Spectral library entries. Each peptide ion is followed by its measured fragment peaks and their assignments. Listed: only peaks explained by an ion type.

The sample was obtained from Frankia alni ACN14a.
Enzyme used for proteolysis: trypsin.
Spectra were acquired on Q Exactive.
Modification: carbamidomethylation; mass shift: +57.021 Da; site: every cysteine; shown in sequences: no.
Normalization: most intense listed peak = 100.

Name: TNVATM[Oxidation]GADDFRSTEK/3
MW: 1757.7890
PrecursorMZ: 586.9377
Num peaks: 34
129.066 15 int GA
129.102 16 y1-H2O
130.087 11 y1-NH3
147.113 16 y1
171.112 5 int VA
186.124 7 int NV-CO
188.103 7 a2
198.088 5 b2-H2O
199.072 7 b2-NH3
214.119 5 int NV
216.098 100 b2
249.090 5 int TM[Oxidation]
258.144 4 y2-H2O
298.139 7 b3-NH3
315.166 17 b3
384.208 13 y6++
563.264 13 y10++
604.781 17 y11-CH4SO++
636.781 19 y11++
655.303 23 y12-CH4SO++
678.295 4 y12-H2O++
687.303 32 y12++
690.822 26 y13-CH4SO++
713.816 10 y13-H2O++
722.823 30 y13++
740.357 8 y14-CH4SO++
763.355 4 y14-H2O++
767.406 17 y6
772.356 17 y14++
882.431 10 y7
997.451 14 y8
1068.493 5 y9
1125.518 27 y10
1208.555 4 y11-CH4SO
Estimated confidence: high, 99%

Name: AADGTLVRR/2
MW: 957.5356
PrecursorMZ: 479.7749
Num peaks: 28
72.081 8 V immonium
86.097 5 L/I immonium
112.087 10 R-NH3 immonium
115.087 20 a2
143.082 18 b2
157.108 3 y1-H2O
158.092 4 y1-NH3
159.076 4 int GT
175.119 35 y1
187.071 3 int AD
258.108 5 b3
314.195 3 y2-NH3
322.714 2 y5++
342.219 5 y6-H2O++
351.225 100 y6++
400.226 1 y7-NH3++
408.738 11 y7++
413.263 6 y3-NH3
444.260 6 y8++
470.770 9 precursor-H2O++
526.345 6 y4-NH3
543.373 3 y4
627.396 3 y5-NH3
644.421 2 y5
684.419 5 y6-NH3
701.441 1 y6
799.443 9 y7-NH3
870.478 1 y8-NH3
Estimated confidence: high, 99%